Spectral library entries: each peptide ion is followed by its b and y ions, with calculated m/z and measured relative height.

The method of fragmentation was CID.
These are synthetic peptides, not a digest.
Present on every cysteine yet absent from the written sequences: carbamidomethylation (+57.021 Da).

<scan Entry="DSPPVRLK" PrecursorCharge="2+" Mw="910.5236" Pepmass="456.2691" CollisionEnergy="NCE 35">
<mz>147.1128 203.0663 258.1868 260.1969 300.1190 306.7132 326.6743 355.2396 397.1718 398.7556 416.2980 496.2402 515.3664 612.4191 652.3413 709.4719 765.4254 796.5040</mz>
<ab>4 16 1 5 2 23 1 999 3 471 13 3 10 162 6 73 15 1</ab>
<annotation>"y1" "b2" "y4^2" "y2" "b3" "y5^2" "b6^2" "y6^2" "b4" "y7^2" "y3" "b5" "y4" "y5" "b6" "y6" "b7" "y7"</annotation>
</scan>

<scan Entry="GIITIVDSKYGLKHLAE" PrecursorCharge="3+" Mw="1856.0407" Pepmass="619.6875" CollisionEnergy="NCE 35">
<mz>219.0975 235.1239 284.1969 299.1714 332.1816 355.7134 384.2242 385.2445 464.2791 465.7558 469.2405 498.3286 529.8033 545.8108 573.3193 574.3215 597.3355 597.3970 630.8328 630.8635 680.3670 710.4196 712.4240 736.9090 763.4405 767.4410 787.4329 799.4560 819.9825 843.9749 855.5011 900.5169 927.5510 930.5043 1058.5994 1090.6143 1145.6313 1147.6357 1260.6583 1260.7198 1359.7267</mz>
<ab>19 6 46 1 6 8 7 69 4 9 30 44 7 59 114 41 94 94 79 79 574 6 19 380 25 44 999 39 107 734 235 3 14 26 2 7 10 6 8 8 1</ab>
<annotation>"y2" "y4^2" "b3" "y5^2" "y3" "y6^2" "y7^2" "b4" "b9^2" "y8^2" "y4" "b5" "y9^2" "b10^2" "y10^2" "b11^2" "y5" "b6" "y11^2" "b12^2" "y12^2" "y6" "b7" "y13^2" "b14^2" "y7" "y14^2" "b8" "b15^2" "y15^2" "b16^2" "y16^2" "b9" "y8" "y9" "b10" "y10" "b11" "y11" "b12" "y12"</annotation>
</scan>

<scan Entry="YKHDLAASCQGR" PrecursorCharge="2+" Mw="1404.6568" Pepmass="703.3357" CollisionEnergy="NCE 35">
<mz>232.1404 292.1656 360.1990 429.2245 520.2296 544.2514 557.7565 607.2617 616.2798 621.8040 657.3355 678.2988 728.3726 749.3359 799.4097 862.4200 886.4418 977.4469 1046.4724 1114.5059 1174.5310 1231.5525</mz>
<ab>13 165 4 24 55 133 999 329 12 42 261 306 93 426 172 369 54 473 32 470 9 17</ab>
<annotation>"y2" "b2" "y3" "b3" "y4" "b4" "y10^2" "y5" "b11^2" "y11^2" "b5" "y6" "b6" "y7" "b7" "y8" "b8" "y9" "b9" "y10" "b10" "b11"</annotation>
</scan>

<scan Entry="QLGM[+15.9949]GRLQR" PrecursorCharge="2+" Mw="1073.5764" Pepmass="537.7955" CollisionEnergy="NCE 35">
<mz>175.1190 242.1499 299.1714 303.1775 315.1957 330.1683 386.7104 416.2616 417.2242 446.2068 450.7396 473.7662 503.2282 572.3627 629.3842 659.3293 772.4134 776.4196 833.4410 900.4720 946.5251</mz>
<ab>487 93 24 119 39 28 72 208 440 59 172 999 67 42 109 110 82 10 148 699 212</ab>
<annotation>"y1" "b2" "b3" "y2" "y5^2" "b6^2" "b7^2" "y3" "y7^2" "b4" "b8^2" "y8^2" "b5" "y4" "y5" "b6" "b7" "y6" "y7" "b8" "y8"</annotation>
</scan>

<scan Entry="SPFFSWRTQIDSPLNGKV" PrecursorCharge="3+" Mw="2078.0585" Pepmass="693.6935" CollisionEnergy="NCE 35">
<mz>209.1264 246.1812 303.2027 314.1949 332.1605 415.2243 417.2456 454.7243 479.2289 505.2481 530.3297 535.7957 566.2609 569.2775 586.3195 625.8195 627.3824 664.3701 683.3329 714.4145 726.8489 752.3402 757.4097 775.3754 800.9257 829.4414 831.9174 874.4600 908.4413 917.4496 942.5255 947.9941 981.4971 996.5205 1009.4890 1070.5841 1137.5476 1171.6317 1250.6317 1365.6586 1452.6907 1833.8918</mz>
<ab>4 13 68 103 144 39 76 24 156 132 90 85 160 119 104 374 187 160 139 148 47 65 834 81 999 98 149 848 93 30 52 583 127 21 12 8 36 70 16 10 18 2</ab>
<annotation>"y4^2" "y2" "y3" "y6^2" "b3" "y8^2" "y4" "b7^2" "b4" "b8^2" "y5" "y10^2" "b5" "b9^2" "y11^2" "b10^2" "y6" "y12^2" "b11^2" "y7" "b12^2" "b6" "y13^2" "b13^2" "y14^2" "y8" "b14^2" "y15^2" "b7" "b16^2" "y9" "y16^2" "b17^2" "y17^2" "b8" "y10" "b9" "y11" "b10" "b11" "b12" "b16"</annotation>
</scan>

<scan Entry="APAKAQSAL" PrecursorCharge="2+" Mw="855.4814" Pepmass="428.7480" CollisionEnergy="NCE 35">
<mz>132.1019 169.0972 203.1390 220.1368 240.1343 284.1661 290.1711 309.1845 327.6821 344.7030 363.2007 368.2292 393.2294 418.2296 439.2664 489.2667 567.3250 617.3617 654.3569 688.3988 725.3940 785.4516</mz>
<ab>80 114 50 2 46 9 71 9 46 22 464 53 999 45 19 42 130 78 77 318 305 37</ab>
<annotation>"y1" "b2" "y2" "b5^2" "b3" "b6^2" "y3" "y6^2" "b7^2" "y7^2" "b8^2" "b4" "y8^2" "y4" "b5" "y5" "b6" "y6" "b7" "y7" "b8" "y8"</annotation>
</scan>

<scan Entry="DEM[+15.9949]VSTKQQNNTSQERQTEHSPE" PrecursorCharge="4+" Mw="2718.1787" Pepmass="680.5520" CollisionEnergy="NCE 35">
<mz>235.1057 245.0768 245.1132 299.6270 328.4896 332.1452 350.1508 371.5038 392.1122 404.1813 414.1801 414.1899 443.2006 468.2106 469.2041 476.8832 491.1806 492.2307 532.2399 552.9118 556.7520 578.2126 589.2614 595.5980 598.2467 631.6183 638.2842 646.2828 679.2603 680.9825 696.8066 699.2944 707.9871 751.0012 771.8426 796.6876 807.3553 828.8641 858.0491 892.8934 935.4139 946.9238 956.9226 1010.9531 1020.9701 1061.4769 1063.4724 1071.4939 1112.4967 1115.0100 1125.9982 1164.5442 1177.5154 1194.5277 1291.5583 1327.5873 1392.6060 1428.6350</mz>
<ab>4 277 277 14 65 77 7 7 881 52 10 10 6 87 43 51 397 124 211 52 33 182 155 85 42 76 150 143 1 7 146 30 26 11 690 113 75 999 63 280 80 97 135 5 10 2 50 6 4 5 8 2 10 2 1 1 1 1</ab>
<annotation>"y4^2" "b2" "y2" "y5^2" "y8^3" "y3" "y6^2" "y9^3" "b3" "b7^2" "y7^2" "y10^3" "y11^3" "b8^2" "y4" "y12^3" "b4" "y8^2" "b9^2" "y14^3" "y9^2" "b5" "b10^2" "y15^3" "y5" "b16^3" "y16^3" "b11^2" "b6" "y17^3" "b12^2" "y6" "b18^3" "b19^3" "y13^2" "b20^3" "b7" "y14^2" "b22^3" "y15^2" "b8" "b16^2" "y16^2" "b17^2" "y17^2" "b18^2" "b9" "y18^2" "y9" "y19^2" "b19^2" "y20^2" "b10" "b20^2" "b11" "y11" "b12" "y12"</annotation>
</scan>

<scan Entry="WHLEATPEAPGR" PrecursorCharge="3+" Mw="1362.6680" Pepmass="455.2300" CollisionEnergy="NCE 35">
<mz>165.1002 175.1190 200.6188 219.1184 232.1404 313.6665 319.1583 324.1455 329.1932 364.1903 369.6821 400.2303 418.2085 464.2302 482.7298 518.2484 520.7722 529.2729 566.2722 589.3016 595.2855 626.3256 637.3093 738.3569 798.4105 964.4523 1035.4894</mz>
<ab>7 2 8 4 3 999 1 11 82 18 117 70 11 2 43 98 1 37 7 2 1 99 18 318 1 3 3</ab>
<annotation>"y3^2" "y1" "y4^2" "b3^2" "y2" "y6^2" "b5^2" "b2" "y3" "y7^2" "b6^2" "y4" "b7^2" "y9^2" "b8^2" "b9^2" "y10^2" "y5" "b4" "y11^2" "b11^2" "y6" "b5" "b6" "y8" "b8" "b9"</annotation>
</scan>

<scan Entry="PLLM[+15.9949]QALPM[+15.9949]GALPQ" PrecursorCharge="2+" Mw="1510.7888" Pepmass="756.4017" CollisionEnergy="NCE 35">
<mz>244.1292 324.2282 357.2133 428.2504 471.2636 485.2718 599.3221 632.3073 670.3593 729.3600 783.4433 842.4440 880.4961 913.4811 1027.5315 1041.5398 1084.5530 1155.5901 1188.5752 1268.6741 1365.7269</mz>
<ab>299 8 80 3 8 6 12 2 69 718 638 68 4 4 18 9 6 155 21 999 1</ab>
<annotation>"y2" "b3" "y3" "y4" "b4" "y5" "b5" "y6" "b6" "y7" "b7" "y8" "b8" "y9" "b9" "y10" "b10" "b11" "y11" "b12" "b13"</annotation>
</scan>